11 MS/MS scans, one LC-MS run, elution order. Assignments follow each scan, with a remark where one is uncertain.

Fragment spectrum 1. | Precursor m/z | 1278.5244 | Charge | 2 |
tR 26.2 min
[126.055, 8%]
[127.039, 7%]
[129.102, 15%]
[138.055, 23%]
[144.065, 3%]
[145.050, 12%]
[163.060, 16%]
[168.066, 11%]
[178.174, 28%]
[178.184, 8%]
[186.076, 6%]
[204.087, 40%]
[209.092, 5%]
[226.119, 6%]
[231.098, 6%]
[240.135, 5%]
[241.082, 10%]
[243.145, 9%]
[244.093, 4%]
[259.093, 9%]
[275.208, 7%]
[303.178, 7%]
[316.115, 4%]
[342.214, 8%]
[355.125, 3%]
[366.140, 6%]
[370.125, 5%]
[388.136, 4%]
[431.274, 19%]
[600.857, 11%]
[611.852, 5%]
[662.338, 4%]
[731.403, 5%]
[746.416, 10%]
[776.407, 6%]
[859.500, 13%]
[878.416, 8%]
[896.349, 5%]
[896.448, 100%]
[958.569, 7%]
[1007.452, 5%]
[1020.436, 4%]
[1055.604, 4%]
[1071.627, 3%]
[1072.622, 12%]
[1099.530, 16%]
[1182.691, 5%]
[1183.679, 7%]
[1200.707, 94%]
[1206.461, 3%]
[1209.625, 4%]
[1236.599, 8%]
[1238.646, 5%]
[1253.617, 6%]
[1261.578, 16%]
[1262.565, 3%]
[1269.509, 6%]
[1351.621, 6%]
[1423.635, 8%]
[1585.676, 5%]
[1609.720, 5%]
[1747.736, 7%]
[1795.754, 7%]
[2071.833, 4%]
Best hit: EEEEGGEGEEEDTKESEEEEKK as its M+1 isotope (90%)
Measured neutral mass: 2555.034 Da (M+1 peak)
Assignments: {"y1-H2O": 129.102, "b2-H2O": 241.082, "b2": 259.093, "y10": 1236.599, "y7": 878.416, "y15": 1795.754, "y2": 275.208, "y11": 1351.621, "precursor-NH3++": 1269.509, "a2": 231.098, "b3-H2O": 370.125, "y13": 1609.720, "y8": 1007.452, "b3": 388.136, "y5": 662.338}

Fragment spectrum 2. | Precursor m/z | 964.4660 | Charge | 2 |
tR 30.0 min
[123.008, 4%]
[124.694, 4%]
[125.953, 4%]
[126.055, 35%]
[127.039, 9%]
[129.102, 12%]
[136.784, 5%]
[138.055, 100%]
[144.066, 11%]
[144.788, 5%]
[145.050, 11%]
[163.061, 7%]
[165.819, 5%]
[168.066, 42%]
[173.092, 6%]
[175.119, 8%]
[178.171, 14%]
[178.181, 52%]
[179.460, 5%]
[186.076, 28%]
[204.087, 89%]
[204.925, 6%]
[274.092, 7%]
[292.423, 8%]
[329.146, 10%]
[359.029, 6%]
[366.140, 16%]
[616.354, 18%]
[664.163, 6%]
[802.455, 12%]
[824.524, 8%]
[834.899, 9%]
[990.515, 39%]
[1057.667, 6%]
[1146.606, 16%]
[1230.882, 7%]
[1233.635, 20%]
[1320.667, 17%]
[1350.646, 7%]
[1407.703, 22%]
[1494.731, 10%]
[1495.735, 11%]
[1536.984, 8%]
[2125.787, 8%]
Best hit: ATSSSSSSSGVGMSVGQGR[Methyl]GK (85%); other (15%)
Measured neutral mass: 1926.917 Da
Assignments: {"y10": 990.515, "y15": 1407.703, "y13": 1233.635, "y6": 616.354, "y14": 1320.667, "y12": 1146.606, "y1-H2O": 129.102, "y8": 802.455, "y16 isotope": 1495.735, "y16": 1494.731, "b4-H2O": 329.146, "y18++": 834.899, "b2": 173.092}

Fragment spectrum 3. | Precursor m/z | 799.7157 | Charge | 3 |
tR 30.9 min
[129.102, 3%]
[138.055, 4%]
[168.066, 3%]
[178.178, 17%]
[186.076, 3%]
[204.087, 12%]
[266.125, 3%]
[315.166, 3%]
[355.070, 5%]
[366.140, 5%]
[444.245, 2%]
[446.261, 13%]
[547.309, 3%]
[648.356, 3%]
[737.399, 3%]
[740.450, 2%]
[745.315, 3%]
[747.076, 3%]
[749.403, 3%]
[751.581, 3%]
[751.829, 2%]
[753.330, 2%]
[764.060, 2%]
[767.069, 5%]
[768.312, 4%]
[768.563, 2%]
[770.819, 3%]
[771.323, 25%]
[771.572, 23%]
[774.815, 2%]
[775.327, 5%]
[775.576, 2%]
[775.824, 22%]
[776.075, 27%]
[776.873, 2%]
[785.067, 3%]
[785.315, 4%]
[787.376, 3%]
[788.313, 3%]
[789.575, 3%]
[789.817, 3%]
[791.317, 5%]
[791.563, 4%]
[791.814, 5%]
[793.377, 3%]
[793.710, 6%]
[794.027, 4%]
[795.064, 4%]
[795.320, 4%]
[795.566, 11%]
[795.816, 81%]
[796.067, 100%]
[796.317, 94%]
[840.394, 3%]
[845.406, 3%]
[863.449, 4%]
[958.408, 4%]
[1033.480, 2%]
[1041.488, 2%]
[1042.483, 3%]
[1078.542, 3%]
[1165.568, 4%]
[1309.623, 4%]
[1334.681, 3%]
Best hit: SVQTNSVQNQ[Deamidated]GSSSQNTTTPTTK as its M+1 isotope (55%); SVQ[Deamidated]TNSVQNQGSSSQNTTTPTTK as its M+1 isotope (25%); other (20%)
Measured neutral mass: 2396.125 Da (M+1 peak)
Assignments (top candidate): {"y4": 446.261, "precursor-NH3+++": 793.710, "y8": 863.449, "y11": 1165.568, "y13": 1309.623, "y6": 648.356, "y10": 1078.542, "y5": 547.309, "b3": 315.166, "precursor-H2O+++": 793.377, "y1-H2O": 129.102, "y7": 749.403, "y20++": 1041.488}

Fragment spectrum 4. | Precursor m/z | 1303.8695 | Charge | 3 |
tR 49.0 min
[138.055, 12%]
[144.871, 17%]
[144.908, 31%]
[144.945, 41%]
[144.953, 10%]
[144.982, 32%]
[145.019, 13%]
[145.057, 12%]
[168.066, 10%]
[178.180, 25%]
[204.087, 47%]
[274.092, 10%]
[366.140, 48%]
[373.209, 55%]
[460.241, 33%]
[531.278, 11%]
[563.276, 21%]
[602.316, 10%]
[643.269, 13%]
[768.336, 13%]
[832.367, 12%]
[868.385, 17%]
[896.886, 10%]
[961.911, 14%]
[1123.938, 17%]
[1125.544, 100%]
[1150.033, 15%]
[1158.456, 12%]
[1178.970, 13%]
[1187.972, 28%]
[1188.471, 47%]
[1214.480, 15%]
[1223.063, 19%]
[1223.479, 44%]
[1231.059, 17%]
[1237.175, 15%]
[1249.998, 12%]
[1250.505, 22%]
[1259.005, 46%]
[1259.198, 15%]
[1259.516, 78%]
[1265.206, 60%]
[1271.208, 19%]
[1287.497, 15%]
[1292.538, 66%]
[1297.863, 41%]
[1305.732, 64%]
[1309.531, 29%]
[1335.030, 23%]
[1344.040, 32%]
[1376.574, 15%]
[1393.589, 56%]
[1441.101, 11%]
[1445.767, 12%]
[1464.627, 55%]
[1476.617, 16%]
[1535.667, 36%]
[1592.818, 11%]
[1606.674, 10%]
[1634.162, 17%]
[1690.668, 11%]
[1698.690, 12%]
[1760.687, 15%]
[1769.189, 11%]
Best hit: EAQGQEGEEAEEGEEKEEEEGAAATS[Phospho]PPAEEAASPEK (98%)
Measured neutral mass: 3908.587 Da
Assignments: {"y11": 1125.544, "b24++ isotope": 1259.516, "y12": 1292.538, "y13": 1393.589, "y3": 373.209, "y14": 1464.627, "b22++ isotope": 1188.471, "b24++": 1259.005, "b23++": 1223.479, "precursor-H2O+++": 1297.863, "y15": 1535.667, "y4": 460.241, "b26-H3PO4++": 1344.040, "b25++": 1309.531, "b22++": 1187.972, "b24-H2O++ isotope": 1250.505, "y11++": 563.276, "precursor-H3PO4+++": 1271.208, "b20++": 1123.938, "y31++": 1634.162, "y28++": 1476.617, "b23-H2O++": 1214.480, "y35+++": 1237.175, "y26++": 1376.574, "b34-NH3++": 1760.687, "b12": 1287.497, "y15++": 768.336, "b6": 643.269, "b22-H2O++": 1178.970, "y32++": 1698.690, "y17++": 832.367, "b24-H2O++": 1249.998, "b11": 1158.456, "b34++": 1769.189, "y5": 531.278, "y27++": 1441.101, "y6": 602.316, "y18++": 896.886}

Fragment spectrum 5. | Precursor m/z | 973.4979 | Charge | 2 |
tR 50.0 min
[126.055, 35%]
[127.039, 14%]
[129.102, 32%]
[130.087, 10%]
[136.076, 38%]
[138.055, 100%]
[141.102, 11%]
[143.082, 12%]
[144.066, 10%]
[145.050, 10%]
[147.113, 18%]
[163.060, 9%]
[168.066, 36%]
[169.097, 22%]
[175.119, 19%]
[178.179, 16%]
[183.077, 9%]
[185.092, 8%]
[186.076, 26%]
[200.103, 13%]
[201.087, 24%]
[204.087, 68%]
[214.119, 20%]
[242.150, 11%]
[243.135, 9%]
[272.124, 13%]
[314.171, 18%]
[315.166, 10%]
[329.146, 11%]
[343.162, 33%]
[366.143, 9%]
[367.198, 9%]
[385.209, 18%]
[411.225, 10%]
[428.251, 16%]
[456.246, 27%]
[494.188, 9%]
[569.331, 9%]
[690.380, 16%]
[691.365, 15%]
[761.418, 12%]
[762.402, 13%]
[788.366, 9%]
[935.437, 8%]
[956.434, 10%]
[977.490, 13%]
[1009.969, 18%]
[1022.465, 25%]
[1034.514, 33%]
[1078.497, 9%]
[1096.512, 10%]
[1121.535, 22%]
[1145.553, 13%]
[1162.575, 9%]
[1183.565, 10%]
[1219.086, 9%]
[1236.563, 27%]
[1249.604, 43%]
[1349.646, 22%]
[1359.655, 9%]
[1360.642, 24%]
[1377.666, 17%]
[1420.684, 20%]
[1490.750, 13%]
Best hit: AAAELLQSQGSQAGGSQ[Deamidated]TLK (50%); AAAELLQSQGSQ[Deamidated]AGGSQTLK (40%)
Too few site-determining ions to place the modification firmly.
Measured neutral mass: 1944.981 Da
Assignments (top candidate): {"y13": 1249.604, "b4": 343.162, "y11": 1034.514, "y1-H2O": 129.102, "b5": 456.246, "y14-NH3": 1360.642, "b3": 214.119, "AAEL internal": 385.209, "AEL internal": 314.171, "y1": 147.113, "y14": 1377.666, "a5": 428.251, "y7": 691.365, "y12-NH3": 1145.553, "AAE internal": 272.124, "y8": 762.402, "y10": 977.490, "y15": 1490.750, "b2": 143.082, "y1-NH3": 130.087, "a4": 315.166, "b6": 569.331, "y12": 1162.575, "y14-H2O": 1359.655}

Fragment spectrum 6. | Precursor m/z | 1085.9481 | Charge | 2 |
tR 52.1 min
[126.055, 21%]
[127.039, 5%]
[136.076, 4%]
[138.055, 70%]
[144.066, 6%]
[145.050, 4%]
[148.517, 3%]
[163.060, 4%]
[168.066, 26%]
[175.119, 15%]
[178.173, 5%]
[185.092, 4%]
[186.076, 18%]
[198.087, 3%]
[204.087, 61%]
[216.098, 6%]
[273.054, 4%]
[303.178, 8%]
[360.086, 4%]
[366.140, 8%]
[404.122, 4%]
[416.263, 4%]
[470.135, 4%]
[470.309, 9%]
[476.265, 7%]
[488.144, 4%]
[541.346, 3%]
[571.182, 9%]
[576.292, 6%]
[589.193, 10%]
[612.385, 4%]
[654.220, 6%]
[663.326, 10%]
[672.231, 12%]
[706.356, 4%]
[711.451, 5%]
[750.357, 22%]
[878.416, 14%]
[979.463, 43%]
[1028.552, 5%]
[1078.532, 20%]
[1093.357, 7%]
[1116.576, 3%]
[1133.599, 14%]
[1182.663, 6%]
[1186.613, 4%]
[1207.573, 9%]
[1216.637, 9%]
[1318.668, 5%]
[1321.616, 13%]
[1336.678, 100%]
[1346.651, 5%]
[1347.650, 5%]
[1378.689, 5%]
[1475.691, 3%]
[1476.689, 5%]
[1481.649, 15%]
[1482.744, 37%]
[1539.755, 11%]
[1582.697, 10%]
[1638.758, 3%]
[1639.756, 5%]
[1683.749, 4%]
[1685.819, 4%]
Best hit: C[Pyro-carbamidomethyl]ESQTTC[Carbamidomethyl]NEVTQSSC[Carbamidomethyl]IQR (75%); other (25%)
Measured neutral mass: 2169.882 Da
Assignments: {"y8": 979.463, "y6": 750.357, "y9": 1078.532, "y1": 175.119, "y12": 1481.649, "y7": 878.416, "y11": 1321.616, "b6-H2O": 672.231, "b5": 589.193, "y13": 1582.697, "y5": 663.326, "y10": 1207.573, "b5-H2O": 571.182, "y2": 303.178, "b9": 1093.357, "y4": 576.292, "b2": 273.054, "b4-H2O": 470.135, "y3": 416.263, "y14": 1683.749, "b3": 360.086, "b4": 488.144, "C[Carbamidomethyl]NE internal": 404.122}

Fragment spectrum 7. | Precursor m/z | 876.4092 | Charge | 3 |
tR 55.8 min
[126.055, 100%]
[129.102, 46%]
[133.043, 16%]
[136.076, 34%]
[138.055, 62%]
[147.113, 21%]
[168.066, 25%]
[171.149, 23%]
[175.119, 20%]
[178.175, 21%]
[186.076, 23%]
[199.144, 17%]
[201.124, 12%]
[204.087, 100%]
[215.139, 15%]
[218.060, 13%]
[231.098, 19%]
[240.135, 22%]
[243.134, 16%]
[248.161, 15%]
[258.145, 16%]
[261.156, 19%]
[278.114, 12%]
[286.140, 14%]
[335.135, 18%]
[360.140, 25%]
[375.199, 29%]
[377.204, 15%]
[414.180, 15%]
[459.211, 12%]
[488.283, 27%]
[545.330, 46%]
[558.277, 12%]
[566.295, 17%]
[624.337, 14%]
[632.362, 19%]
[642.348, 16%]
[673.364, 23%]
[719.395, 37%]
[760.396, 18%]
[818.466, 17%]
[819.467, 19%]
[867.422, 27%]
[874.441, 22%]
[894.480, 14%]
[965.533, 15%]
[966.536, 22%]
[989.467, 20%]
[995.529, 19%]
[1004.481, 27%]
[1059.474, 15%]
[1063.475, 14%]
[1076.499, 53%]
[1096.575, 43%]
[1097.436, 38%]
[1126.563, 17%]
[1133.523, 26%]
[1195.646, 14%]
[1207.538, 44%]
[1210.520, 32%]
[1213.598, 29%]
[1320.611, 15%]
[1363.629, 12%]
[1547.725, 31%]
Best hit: EKN[Deamidated]GLVSSC[Carbamidomethyl]SVTGVMSDNSGQLNNK as its M+1 isotope (90%)
Measured neutral mass: 2626.206 Da (M+1 peak)
Assignments: {"y10": 1076.499, "y1-H2O": 129.102, "y11": 1207.538, "y3": 375.199, "y4": 488.283, "y6": 673.364, "y8": 874.441, "b2-H2O": 240.135, "y1": 147.113, "y9": 989.467, "y2": 261.156, "y7": 760.396, "b2": 258.145, "b6": 642.348, "Imm-C(cam)": 133.043, "b13": 1320.611, "y10-NH3": 1059.474, "b6-H2O": 624.337, "b10": 1063.475, "N[Deamidated]GL internal": 286.140, "y13": 1363.629}

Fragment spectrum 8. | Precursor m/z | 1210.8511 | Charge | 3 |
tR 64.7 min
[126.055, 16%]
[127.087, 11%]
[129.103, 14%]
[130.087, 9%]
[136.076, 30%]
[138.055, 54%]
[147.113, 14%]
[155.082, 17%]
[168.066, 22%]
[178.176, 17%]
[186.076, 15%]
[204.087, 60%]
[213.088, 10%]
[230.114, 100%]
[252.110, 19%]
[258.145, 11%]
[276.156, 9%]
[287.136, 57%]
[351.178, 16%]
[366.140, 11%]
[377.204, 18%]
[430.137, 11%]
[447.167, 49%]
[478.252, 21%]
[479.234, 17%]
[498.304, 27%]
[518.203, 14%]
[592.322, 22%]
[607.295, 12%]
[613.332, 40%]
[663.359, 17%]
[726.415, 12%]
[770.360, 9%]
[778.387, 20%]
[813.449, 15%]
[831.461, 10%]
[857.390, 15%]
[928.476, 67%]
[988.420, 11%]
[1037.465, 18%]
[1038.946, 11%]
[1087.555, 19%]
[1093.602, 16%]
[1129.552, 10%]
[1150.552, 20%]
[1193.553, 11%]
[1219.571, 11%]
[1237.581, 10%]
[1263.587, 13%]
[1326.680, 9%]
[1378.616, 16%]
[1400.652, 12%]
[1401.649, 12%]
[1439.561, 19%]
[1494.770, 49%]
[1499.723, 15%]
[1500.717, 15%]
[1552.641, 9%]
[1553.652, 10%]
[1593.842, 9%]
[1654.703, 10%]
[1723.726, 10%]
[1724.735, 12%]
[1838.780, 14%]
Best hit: RLLDDISN[Deamidated]GYDDS[Phospho]EDGGHTLGDPSYSYETTEK (90%)
Measured neutral mass: 3629.531 Da
Assignments: {"b8": 928.476, "b5": 613.332, "Imm-Y": 136.076, "b4": 498.304, "y4": 478.252, "GGH internal": 252.110, "y3": 377.204, "b12": 1378.616, "b7": 813.449, "y7": 857.390, "y1": 147.113, "y1-H2O": 129.103, "b11": 1263.587, "y5": 607.295, "b6": 726.415, "y2-H2O": 258.145, "b2-NH3++": 127.087, "y2": 276.156, "y6": 770.360, "y1-NH3": 130.087}

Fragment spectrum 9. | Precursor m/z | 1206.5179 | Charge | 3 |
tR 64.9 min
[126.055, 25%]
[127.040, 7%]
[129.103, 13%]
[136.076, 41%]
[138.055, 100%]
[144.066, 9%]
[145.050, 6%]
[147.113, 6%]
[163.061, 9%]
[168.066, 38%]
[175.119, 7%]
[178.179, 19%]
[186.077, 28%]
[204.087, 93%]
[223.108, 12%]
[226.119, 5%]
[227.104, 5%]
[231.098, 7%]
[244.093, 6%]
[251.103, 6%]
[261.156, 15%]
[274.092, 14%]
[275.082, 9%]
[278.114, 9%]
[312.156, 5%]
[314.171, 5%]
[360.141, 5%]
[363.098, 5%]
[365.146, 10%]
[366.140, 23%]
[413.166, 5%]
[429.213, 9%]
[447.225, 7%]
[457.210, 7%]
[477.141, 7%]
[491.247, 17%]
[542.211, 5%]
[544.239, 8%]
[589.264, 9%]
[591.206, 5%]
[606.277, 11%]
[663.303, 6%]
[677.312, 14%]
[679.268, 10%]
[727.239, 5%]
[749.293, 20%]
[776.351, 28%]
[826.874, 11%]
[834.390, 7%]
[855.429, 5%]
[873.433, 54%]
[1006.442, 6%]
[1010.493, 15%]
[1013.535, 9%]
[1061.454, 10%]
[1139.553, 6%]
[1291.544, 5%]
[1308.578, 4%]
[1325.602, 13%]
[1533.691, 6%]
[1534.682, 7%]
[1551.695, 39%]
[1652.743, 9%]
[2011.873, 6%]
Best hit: SHESEAHLGHC[Carbamidomethyl]GRM[Oxidation]TAGELSRVDGESLC[Carbamidomethyl]DDC[Carbamidomethyl]K as its M+1 isotope (35%); other (65%)
Measured neutral mass: 3616.532 Da (M+1 peak)
Assignments: {"y1-H2O": 129.103, "y1": 147.113, "y18": 2011.873, "y18++": 1006.442, "y9++": 542.211, "y10-NH3++": 591.206}

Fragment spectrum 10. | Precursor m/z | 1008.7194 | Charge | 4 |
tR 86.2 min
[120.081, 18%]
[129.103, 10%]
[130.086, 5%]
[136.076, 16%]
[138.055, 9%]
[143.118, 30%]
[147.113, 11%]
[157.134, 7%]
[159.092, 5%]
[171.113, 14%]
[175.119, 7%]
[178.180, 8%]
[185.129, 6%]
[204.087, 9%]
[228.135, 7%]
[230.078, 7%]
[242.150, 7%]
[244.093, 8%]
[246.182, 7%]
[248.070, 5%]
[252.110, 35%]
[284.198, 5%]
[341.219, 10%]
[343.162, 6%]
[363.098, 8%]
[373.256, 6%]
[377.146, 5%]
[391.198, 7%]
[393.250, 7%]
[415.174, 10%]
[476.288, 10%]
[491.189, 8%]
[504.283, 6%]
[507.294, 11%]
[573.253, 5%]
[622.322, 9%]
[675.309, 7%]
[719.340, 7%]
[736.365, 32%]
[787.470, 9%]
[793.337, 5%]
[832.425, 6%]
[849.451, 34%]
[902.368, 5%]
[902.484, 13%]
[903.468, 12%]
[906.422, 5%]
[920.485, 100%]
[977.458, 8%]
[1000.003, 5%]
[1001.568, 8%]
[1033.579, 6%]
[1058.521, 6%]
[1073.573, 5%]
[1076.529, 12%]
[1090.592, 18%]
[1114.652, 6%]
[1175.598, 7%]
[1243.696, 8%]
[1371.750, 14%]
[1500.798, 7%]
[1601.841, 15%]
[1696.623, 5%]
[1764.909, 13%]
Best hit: unassigned
Measured neutral mass: 4030.848 Da

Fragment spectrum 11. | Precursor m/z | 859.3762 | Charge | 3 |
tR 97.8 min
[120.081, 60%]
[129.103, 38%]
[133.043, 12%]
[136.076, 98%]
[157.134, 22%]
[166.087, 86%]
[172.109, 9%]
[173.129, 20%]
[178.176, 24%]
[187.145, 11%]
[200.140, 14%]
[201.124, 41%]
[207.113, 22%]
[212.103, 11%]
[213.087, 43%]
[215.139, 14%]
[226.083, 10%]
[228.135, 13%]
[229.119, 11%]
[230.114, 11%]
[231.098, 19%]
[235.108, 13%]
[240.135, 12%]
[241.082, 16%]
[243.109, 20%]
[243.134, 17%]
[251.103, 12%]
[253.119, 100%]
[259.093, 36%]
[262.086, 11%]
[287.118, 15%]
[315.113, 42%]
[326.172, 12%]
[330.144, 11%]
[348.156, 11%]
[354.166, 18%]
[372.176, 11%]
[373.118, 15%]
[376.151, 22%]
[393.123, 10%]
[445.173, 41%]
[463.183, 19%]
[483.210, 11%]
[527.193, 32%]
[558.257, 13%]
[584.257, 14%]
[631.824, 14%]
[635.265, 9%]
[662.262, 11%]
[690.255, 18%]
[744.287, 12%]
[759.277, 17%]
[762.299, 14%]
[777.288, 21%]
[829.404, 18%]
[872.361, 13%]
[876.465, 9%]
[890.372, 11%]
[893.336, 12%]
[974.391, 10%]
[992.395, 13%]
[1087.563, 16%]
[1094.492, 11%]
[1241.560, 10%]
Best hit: EELETC[Carbamidomethyl]MVNQSPGC[Carbamidomethyl]PDYSILSF (90%)
Measured neutral mass: 2575.107 Da
Assignments: {"y2": 253.119, "Imm-Y": 136.076, "y1": 166.087, "Imm-F": 120.081, "PGC[Carbamidomethyl] internal": 315.113, "b2": 259.093, "PGC[Carbamidomethyl]PD internal": 527.193, "PDY internal": 376.151, "PDYS internal": 463.183, "a2": 231.098, "b3-H2O": 354.166, "PGC[Carbamidomethyl]PDY internal": 690.255, "b2-H2O": 241.082, "C[Carbamidomethyl]PD internal": 373.118, "b6": 762.299, "b5-H2O": 584.257, "y2-H2O": 235.108, "Imm-C(cam)": 133.043, "b7": 893.336, "b6-H2O": 744.287, "NQS internal": 330.144, "b4-H2O": 483.210, "b3": 372.176, "TC[Carbamidomethyl]M internal": 393.123, "b8-H2O": 974.391}

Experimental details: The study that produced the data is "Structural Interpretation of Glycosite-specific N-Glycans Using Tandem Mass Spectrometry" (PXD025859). Proteolytic enzyme: trypsin. Instrument and fragmentation method: Orbitrap Fusion Lumos, HCD.